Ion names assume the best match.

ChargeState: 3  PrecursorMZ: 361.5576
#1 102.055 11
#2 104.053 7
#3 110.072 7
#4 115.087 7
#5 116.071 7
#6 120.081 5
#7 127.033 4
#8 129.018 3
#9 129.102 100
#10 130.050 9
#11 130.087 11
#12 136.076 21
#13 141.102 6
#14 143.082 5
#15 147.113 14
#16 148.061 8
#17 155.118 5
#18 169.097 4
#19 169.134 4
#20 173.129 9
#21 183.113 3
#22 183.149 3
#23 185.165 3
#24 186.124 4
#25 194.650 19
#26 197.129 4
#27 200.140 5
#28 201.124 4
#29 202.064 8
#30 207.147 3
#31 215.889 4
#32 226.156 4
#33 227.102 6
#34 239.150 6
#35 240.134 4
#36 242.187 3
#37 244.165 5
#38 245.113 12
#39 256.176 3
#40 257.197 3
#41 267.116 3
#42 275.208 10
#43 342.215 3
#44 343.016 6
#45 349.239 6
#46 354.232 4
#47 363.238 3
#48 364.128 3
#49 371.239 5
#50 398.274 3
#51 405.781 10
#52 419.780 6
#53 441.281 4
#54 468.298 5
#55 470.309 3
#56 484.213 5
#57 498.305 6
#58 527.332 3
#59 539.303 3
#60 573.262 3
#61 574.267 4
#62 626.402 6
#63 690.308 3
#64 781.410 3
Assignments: 148.06 is y1 +E | 245.11 is y2 +P | 143.08 is b2 +AA | 342.22 is b4 +KA | 441.28 is b5 +V | 498.31 is b6 +G | 626.40 is b7 +K | 363.24 is b8 2+ +V | 419.78 is b9 2+ +I | 130.05 is y1-H2O | 227.10 is y2-H2O | 354.23 is b8-H2O 2+ | 115.09 is a2 | 470.31 is a6 | 102.06 is immonium E
Hits: {"AAKAVGKVIPE": "confident"}
Theoretical neutral mass: 1081.6495 Da; Mass error: +1.3 ppm; Explained intensity: 20%

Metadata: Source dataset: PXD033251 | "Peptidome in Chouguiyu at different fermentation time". This sample is of Siniperca chuatsi origin. The sample: material: fermented fish (Chouguiyu); treatment: spontaneous fermentation; time: 8 days fermentation; extract: peptide extract (0.01 M HCl, ethanol deproteinised). Keep in mind that nobody digested this sample with a protease before measuring it. Recorded with HCD fragmentation (instrument: Q Exactive HF).